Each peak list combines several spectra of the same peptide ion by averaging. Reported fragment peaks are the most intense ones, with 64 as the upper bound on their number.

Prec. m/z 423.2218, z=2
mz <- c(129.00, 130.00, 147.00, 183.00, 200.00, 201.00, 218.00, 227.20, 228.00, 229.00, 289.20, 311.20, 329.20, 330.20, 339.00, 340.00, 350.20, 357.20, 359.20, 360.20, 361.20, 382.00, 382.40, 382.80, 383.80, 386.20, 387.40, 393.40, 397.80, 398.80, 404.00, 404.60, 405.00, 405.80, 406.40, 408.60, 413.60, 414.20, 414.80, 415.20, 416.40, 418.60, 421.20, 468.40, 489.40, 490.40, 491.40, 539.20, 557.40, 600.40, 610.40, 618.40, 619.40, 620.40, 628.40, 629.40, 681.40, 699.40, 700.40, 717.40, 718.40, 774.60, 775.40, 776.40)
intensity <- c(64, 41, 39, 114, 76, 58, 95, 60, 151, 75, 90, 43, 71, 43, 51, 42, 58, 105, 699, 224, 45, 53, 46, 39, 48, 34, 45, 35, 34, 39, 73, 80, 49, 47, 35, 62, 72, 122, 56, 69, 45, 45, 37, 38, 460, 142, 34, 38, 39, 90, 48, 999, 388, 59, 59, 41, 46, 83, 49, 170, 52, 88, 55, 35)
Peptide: AGVEEAAAK - 99%
Cleavages seen: 7 of 8
Residues whose order the peaks leave open: E5-A6
Annotated peaks: y1 = 147.00, y2 = 218.00, y3 = 289.20, y5 = 489.40, y6 = 618.40, y7 = 717.40, y7++ = 359.20, y8 = 774.60, b3 = 228.00, b4 = 357.20, b6 = 557.40, b7 = 628.40, b8 = 699.40, b6-H2O = 539.20, b7-H2O = 610.40, b8-H2O = 681.40, y6-H2O or a7 = 600.40, parent-H2O++ = 414.20, y5 M+1 = 490.40, y6 M+1 = 619.40, y7 M+1 = 718.40, y8 M+1 = 775.40

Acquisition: In terms of species, the sample is from Danio rerio. Precursor fragmentation: CID. Fragments were measured at unit resolution, so match them within 0.5 m/z.